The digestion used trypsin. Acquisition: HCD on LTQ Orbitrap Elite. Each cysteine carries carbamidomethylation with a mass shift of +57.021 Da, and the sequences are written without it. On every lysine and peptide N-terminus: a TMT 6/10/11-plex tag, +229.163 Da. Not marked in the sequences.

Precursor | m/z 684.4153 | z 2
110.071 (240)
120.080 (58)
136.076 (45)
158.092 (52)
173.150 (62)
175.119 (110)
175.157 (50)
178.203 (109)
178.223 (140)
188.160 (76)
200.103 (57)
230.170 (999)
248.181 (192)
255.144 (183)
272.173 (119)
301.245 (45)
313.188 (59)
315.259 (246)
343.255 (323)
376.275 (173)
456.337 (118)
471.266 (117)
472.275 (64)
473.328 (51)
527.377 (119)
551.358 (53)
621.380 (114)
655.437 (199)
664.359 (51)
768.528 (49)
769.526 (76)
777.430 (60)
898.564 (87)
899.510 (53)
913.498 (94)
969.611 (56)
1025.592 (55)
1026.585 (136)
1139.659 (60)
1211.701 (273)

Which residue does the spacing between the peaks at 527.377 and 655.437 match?
The difference is 128.060, which corresponds to glutamine (Q), residue mass 128.059.

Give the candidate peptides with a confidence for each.
LLAQIEAQPR
Estimated confidence: 0.99

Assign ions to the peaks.
175.119 (y1 +R) | 272.173 (y2 +P) | 471.266 (y4 +AQ) | 1025.592 (y9) | 343.255 (b1 +L) | 456.337 (b2 +L) | 527.377 (b3 +A) | 655.437 (b4 +Q) | 768.528 (b5 +I) | 158.092 (y1-NH3) | 255.144 (y2-NH3) | 315.259 (a1) | 313.188 (int(LAQ)) | 230.170 (whole tag)

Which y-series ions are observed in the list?
y1, y2, y4 and y9.

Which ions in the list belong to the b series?
b1, b2, b3, b4 and b5.

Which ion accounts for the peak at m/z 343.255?
m/z 343.255, ion b1, the first residue (L), charge 1+.

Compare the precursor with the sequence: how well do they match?
Calculation gives m/z 684.4140, hence an error of +1.8 ppm.